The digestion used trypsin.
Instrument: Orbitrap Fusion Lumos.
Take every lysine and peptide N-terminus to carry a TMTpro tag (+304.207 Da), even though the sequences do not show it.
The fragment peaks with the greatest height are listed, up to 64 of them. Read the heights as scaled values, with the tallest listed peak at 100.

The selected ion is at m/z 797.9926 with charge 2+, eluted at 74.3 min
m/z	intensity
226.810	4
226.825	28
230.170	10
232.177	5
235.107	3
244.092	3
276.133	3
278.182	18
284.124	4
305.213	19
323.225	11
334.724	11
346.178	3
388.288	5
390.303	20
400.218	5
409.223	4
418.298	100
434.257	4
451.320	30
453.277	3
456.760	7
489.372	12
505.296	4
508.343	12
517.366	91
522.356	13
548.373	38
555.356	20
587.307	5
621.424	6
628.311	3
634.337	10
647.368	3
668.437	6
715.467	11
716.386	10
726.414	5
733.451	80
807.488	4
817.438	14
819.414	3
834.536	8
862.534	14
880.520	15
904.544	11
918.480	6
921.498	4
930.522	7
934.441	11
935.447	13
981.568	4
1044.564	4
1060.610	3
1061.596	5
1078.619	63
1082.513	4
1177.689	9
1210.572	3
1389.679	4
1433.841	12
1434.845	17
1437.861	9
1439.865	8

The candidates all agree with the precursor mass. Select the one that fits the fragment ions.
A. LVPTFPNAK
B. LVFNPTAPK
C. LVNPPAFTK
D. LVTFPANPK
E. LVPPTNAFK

Which one? A, LVPTFPNAK. b and y ion matches: 11 for A, 6 for B, 5 for C, 8 for D and 6 for E.

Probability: 99%
Peak identities: {"418.298": "b(1)", "517.366": "b(2)", "733.451": "y(4)", "1078.619": "y(7)", "451.320": "y(1)", "390.303": "a(1)", "305.213": "whole tag", "880.520": "y(5)", "862.534": "b(5)", "522.356": "y(2)", "489.372": "a(2)", "715.467": "b(4)", "1177.689": "y(8)", "834.536": "a(5)", "1061.596": "y(7)-NH3", "981.568": "y(6)", "628.311": "internal PTFPNA", "1060.610": "y(7)-H2O", "346.178": "internal PTF"}
Probably co-isolated: EAEGQDFQLYPGELGK, charge 3, m/z 797.09; its peaks: b(2) 505.296, y(2) 508.343, y(3) 621.424, b(3) 634.337, y(5) 807.488, b(5) 819.414, y(6) 904.544, b(6) 934.441